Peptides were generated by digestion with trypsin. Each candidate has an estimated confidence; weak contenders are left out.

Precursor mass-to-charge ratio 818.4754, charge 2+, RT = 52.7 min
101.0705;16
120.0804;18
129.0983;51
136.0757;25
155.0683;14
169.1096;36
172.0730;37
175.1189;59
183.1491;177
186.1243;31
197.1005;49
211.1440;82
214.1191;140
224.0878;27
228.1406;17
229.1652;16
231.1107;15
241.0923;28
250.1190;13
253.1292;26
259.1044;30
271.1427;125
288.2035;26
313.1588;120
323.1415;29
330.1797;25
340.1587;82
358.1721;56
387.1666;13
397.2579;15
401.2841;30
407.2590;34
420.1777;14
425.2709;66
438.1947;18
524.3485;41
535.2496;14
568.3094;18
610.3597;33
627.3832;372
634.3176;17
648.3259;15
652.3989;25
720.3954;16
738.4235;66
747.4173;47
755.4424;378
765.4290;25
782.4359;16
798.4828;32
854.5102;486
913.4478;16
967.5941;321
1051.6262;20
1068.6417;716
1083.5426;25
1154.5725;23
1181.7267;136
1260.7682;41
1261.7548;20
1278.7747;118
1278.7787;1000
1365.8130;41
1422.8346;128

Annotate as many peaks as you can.
y1 +R 175.1189
y2 +L 288.2035
y3 +I 401.2841
y5 +PE 627.3832
y6 +Q 755.4424
y7 +V 854.5102
y8 +L 967.5941
y9 +T 1068.6417
y10 +I 1181.7267
y11 +P 1278.7787
y12 +S 1365.8130
y13 +G 1422.8346
b2 +VN 214.1191
b3 +G 271.1427
b4 +S 358.1721
b6 +PI 568.3094
b8 +TL 782.4359
y5-NH3 610.3597
y11-H2O 1260.7682
y11-NH3 1261.7548
b3-H2O 253.1292
b4-H2O 340.1587
b5-NH3 438.1947
a2 186.1243
a4 330.1797
int(NG) 172.0730
int(PI-CO) 183.1491
int(PI) 211.1440
int(NGS-H2O) 241.0923
int(NGS) 259.1044
int(PITLV) 524.3485
int(PITLVQ) 652.3989
imm Q 101.0705

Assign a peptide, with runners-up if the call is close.
1. VNGSPITLVQPEILR 0.99

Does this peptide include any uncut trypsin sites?
Count: 0.